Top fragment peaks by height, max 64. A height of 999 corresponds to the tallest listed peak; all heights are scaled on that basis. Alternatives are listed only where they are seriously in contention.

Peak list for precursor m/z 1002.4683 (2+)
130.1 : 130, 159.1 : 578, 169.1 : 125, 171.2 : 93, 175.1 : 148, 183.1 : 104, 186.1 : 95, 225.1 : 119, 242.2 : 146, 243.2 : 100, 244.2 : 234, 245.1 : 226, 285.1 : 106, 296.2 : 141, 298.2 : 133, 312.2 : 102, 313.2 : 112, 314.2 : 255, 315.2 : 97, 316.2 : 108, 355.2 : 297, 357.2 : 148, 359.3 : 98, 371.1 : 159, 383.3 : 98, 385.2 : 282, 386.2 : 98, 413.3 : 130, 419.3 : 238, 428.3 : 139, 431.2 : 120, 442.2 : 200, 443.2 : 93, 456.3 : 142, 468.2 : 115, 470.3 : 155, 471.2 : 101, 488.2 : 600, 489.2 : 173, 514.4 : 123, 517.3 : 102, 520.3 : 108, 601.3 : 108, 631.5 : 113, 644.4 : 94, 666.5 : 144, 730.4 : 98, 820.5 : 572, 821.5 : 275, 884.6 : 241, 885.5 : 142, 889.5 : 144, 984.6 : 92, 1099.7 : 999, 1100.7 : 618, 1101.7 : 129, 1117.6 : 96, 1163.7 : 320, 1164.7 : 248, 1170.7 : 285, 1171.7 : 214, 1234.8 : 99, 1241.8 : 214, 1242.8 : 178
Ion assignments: y1 (175.1), y3 (419.3), y4 (520.3), y6 (730.4), y8 (884.6), y11 2+ (631.5), b2 (245.1), b3 (431.2), b4 (488.2), b5 (601.3), y11-H3PO4 (1163.7), y12-H3PO4 (1234.8), b3-H2O (413.3), b4-H2O (470.3), a6 (644.4), W immonium (159.1), b4 isotope (489.2), y8 isotope (885.5)
ID: DEWGLAAPIS(+79.97)PGPLTPM(+15.99)R
Confidence: 99%
Lower-ranked matches: -
Chemical formula: C86H135N22O29PS
Calculated mass: 2002.9224 Da
Error: -0.2 ppm
Share of listed intensity explained: 30%
Cleavages seen: 10 of 17
Protein: Microtubule-associated protein 2 (Map2, P20357)
Residues: 274-291
Measured neutral mass: 2002.922 Da
Residues whose order the peaks leave open: D1-E2, P8-S10, P11-G12, P13-L14, P16-M17

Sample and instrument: The sample was obtained from Mus musculus. The data come from Orbitrap Fusion Lumos. Fragment masses are of low resolution, good to about 0.5 m/z.